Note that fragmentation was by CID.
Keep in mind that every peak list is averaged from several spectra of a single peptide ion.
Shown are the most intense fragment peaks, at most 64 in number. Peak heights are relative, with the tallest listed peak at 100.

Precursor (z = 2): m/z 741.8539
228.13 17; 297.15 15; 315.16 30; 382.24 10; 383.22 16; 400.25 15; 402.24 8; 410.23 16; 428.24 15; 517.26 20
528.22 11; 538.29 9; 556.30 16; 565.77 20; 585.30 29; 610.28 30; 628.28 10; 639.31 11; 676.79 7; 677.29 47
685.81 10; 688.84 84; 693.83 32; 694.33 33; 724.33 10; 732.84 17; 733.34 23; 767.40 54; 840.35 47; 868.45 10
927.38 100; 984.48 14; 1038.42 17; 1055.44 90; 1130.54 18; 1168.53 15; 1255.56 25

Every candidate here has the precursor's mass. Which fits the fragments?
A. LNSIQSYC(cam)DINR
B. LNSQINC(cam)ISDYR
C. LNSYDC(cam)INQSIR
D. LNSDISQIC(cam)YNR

A - LNSIQSYC(cam)DINR. How many b and y ions match? 14 for A, 7 for B, 5 for C and 5 for D.

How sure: 0.99
Peak assignments:
m/z 228.13: b2
m/z 297.15: b3-H2O
m/z 315.16: b3
m/z 400.25: a4
m/z 402.24: y3
m/z 410.23: b4-H2O
m/z 428.24: b4
m/z 517.26: y4
m/z 528.22: y8 2+
m/z 538.29: b5-H2O
m/z 556.30: b5
m/z 628.28: y10 2+
m/z 676.79: y11-NH3 2+
m/z 677.29: y5
m/z 732.84: precursor-H2O 2+
m/z 733.34: precursor-NH3 2+
m/z 840.35: y6
m/z 927.38: y7
m/z 1038.42: y8-NH3
m/z 1055.44: y8
m/z 1168.53: y9
m/z 1255.56: y10